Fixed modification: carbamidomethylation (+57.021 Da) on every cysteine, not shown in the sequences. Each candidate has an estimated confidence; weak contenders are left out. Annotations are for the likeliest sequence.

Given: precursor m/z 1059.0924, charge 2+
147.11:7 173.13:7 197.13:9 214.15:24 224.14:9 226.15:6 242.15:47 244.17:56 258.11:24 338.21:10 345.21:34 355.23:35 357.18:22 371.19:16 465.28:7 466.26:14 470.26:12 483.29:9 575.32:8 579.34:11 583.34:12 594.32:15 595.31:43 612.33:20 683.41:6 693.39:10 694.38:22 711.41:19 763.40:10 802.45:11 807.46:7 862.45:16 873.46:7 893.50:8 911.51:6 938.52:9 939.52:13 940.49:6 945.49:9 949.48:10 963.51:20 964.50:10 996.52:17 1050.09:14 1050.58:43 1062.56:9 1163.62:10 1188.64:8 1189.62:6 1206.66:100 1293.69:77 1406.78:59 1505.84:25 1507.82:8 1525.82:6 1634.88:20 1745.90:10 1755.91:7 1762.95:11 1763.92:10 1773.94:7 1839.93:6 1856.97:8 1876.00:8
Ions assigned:
m/z 147.11: y1 +K
m/z 244.17: y2 +P
m/z 345.21: y3 +T
m/z 575.32: y5 +MV
m/z 802.45: y7 +NL
m/z 939.52: y8 +H
m/z 996.52: y9 +G
m/z 1206.66: y11 +PL
m/z 1293.69: y12 +S
m/z 1406.78: y13 +L
m/z 1505.84: y14 +V
m/z 1634.88: y15 +E
m/z 1762.95: y16 +Q
m/z 938.52: y17²⁺ +I
m/z 242.15: b2 +QL
m/z 355.23: b3 +I
m/z 483.29: b4 +Q
m/z 612.33: b5 +E
m/z 711.41: b6 +V
m/z 911.51: b8 +LS
m/z 226.15: y2-H2O
m/z 1188.64: y11-H2O
m/z 1189.62: y11-NH3
m/z 1745.90: y16-NH3
m/z 873.46: y16-NH3²⁺
m/z 224.14: b2-H2O
m/z 338.21: b3-NH3
m/z 465.28: b4-H2O
m/z 466.26: b4-NH3
m/z 594.32: b5-H2O
m/z 595.31: b5-NH3
m/z 693.39: b6-H2O
m/z 694.38: b6-NH3
m/z 807.46: b7-NH3
m/z 893.50: b8-H2O
m/z 1525.82: b14-NH3
m/z 1856.97: b17-NH3
m/z 214.15: a2
m/z 683.41: a6
m/z 1050.09: precursor-H2O²⁺
m/z 1050.58: precursor-NH3²⁺
m/z 258.11: QE internal
m/z 357.18: QEV internal
m/z 371.19: IQE internal
m/z 470.26: IQEV internal
Assignment: QLIQEVLSPLGHNLMVTPK (confident, 99%)
Theoretical neutral mass: 2116.1714 Da; Precursor mass error: -0.6 ppm; Matched intensity: 84%; Cleavages seen: 14 of 18; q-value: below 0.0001; Protein match: Germination protease (gpr, A0ABM5LZ34); Observed mass: 2116.170 Da; Residues the ladder does not order: Q1-L2, P9-L10, N13-L14, M15-V16

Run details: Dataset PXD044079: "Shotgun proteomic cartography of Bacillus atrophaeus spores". The sample material stems from Bacillus atrophaeus ATCC 9372. The sample: strain: ATCC 9372; material: spores; extract: SDS-PAGE single band, trypsin digest. Digestion protease: trypsin. Which instrument? Q Exactive HF.